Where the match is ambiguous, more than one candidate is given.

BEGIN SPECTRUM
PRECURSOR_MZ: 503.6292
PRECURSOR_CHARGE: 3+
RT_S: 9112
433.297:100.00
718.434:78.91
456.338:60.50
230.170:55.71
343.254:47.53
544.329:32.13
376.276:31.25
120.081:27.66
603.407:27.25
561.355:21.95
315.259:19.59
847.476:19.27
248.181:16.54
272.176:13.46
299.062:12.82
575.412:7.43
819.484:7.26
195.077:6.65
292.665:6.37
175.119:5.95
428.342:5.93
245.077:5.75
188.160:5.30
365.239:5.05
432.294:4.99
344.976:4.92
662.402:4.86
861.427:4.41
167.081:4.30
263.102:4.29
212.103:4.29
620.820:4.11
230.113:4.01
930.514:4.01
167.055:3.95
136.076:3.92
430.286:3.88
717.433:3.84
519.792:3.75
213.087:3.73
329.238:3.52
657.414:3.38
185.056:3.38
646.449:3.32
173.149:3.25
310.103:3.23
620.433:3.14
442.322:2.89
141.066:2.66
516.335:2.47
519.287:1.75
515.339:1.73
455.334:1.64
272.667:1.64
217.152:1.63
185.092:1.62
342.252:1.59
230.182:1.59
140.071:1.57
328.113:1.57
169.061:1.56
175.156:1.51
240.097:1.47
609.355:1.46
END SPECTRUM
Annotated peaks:
376.276,y(1) +K(+229.16)
433.297,y(2) +G
217.152,y(2)++
561.355,y(3) +Q
662.402,y(4) +T
343.254,b(1) +(+229.16)-L
456.338,b(2) +L
603.407,b(3) +F
718.434,b(4) +D
847.476,b(5) +E
544.329,y(3)-NH3
272.667,y(3)-NH3++
930.514,b(6)-H2O
315.259,a(1)
428.342,a(2)
575.412,a(3)
819.484,a(5)
212.103,int TQ-H2O
230.113,int TQ
245.077,int DE
263.102,int FD
120.081,immonium F
230.170,tag ion
Assignment: (+229.16)-LLFDETQGK(+229.16) (confidence 99%)
Modified residues: a TMT 6/10/11-plex tag on the N-terminus and a TMT 6/10/11-plex tag on K9; Mass error: +0.4 ppm; Explained intensity: 77%; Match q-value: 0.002; From protein: Structural maintenance of chromosomes flexible hinge domain-containing protein 1 (SMCHD1, A6NHR9); Position in protein: 169-177; Neutral mass: 1507.866 Da

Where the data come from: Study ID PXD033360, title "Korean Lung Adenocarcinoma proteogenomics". organism=Homo sapiens. Sample conditions: material: lung tissue; clinical group: never-smoker lung adenocarcinoma without EGFR or ALK alteration; extract: tryptic peptides, high-pH reversed-phase fraction, global proteome; fraction: 7. For digestion, trypsin was used. The spectra come from Q Exactive, and fragmentation was by HCD.